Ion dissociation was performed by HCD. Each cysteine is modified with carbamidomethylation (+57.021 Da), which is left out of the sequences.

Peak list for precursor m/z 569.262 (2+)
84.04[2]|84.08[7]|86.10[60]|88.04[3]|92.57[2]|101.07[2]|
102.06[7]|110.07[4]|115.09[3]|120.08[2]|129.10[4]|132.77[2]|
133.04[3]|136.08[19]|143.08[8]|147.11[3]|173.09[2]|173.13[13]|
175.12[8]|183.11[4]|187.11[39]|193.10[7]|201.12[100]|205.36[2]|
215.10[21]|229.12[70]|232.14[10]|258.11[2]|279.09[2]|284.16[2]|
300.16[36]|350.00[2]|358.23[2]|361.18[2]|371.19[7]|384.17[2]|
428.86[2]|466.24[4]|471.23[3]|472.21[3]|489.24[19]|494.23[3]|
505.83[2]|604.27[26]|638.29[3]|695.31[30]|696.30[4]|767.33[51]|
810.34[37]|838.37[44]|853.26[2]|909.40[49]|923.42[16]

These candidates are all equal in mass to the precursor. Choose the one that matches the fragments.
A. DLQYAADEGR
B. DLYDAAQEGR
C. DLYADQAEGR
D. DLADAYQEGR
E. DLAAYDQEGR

Answer: E
The number of matched b and y ions is 5 for A, 6 for B, 5 for C, 8 for D and 12 for E.

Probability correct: 99%
Ion assignments:
* 175.12 = y1
* 232.14 = y2
* 361.18 = y3
* 489.24 = y4
* 604.27 = y5
* 767.33 = y6
* 384.17 = y6++
* 838.37 = y7
* 909.40 = y8
* 229.12 = b2
* 300.16 = b3
* 371.19 = b4
* 471.23 = y4-H2O
* 472.21 = y4-NH3
* 88.04 = a1
* 201.12 = a2
* 115.09 = internal AA-CO
* 143.08 = internal AA
* 258.11 = internal QE
* 84.04 = immonium E-H2O
* 86.10 = immonium L/I
* 101.07 = immonium Q
* 102.06 = immonium E
* 136.08 = immonium Y